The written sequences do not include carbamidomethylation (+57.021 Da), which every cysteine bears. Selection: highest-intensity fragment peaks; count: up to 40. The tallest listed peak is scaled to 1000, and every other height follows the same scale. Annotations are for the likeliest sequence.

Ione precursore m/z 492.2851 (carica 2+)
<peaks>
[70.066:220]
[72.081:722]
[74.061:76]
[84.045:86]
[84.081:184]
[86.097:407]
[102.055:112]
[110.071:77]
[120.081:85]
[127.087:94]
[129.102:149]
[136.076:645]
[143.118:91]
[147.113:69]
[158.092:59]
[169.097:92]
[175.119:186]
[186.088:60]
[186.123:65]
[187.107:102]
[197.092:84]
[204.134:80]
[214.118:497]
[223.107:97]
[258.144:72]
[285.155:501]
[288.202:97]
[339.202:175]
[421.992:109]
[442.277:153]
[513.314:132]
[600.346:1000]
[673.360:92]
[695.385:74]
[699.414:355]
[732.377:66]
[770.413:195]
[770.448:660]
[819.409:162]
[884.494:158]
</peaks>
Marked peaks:
175.119: y1+
288.202: y2+
442.277: y4+
513.314: y5+
600.346: y6+
699.414: y7+
770.448: y8+
884.494: y9+
214.118: b2+
285.155: b3+
158.092: y1-NH3+
197.092: b2-NH3+
186.123: a2+
169.097: internal VS-H2O
186.088: internal NA
187.107: internal VS
258.144: internal AVS
339.202: internal AGPI
70.066: P immonium
72.081: V immonium
86.097: L/I immonium
Peptide matches:
1. VNAVSAGPIR [99%]
Formula: C42H74N14O13; Mass error: -0.3 ppm; Bonds covered: 8 of 9; From protein: Enoyl-[acyl-carrier-protein] reductase [NADH] FabI (fabI, Q9ZFE4); Protein positions: 187-196; Taxon: Pseudomonas aeruginosa; Stretches of unproven order: G7-P8

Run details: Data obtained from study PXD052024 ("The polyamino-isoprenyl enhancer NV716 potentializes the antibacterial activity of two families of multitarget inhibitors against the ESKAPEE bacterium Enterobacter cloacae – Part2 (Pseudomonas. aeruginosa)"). The material is from Pseudomonas aeruginosa BWHPSA046. The sample: strain: PAO1; material: total cell lysate; extract: streptavidin enrichment of desthiobiotin-clicked proteins. Proteolytic enzyme: trypsin. The data come from Q Exactive Plus. Peaks come from MaxQuant's processed lists, in which most multiply charged fragments are given as 1+.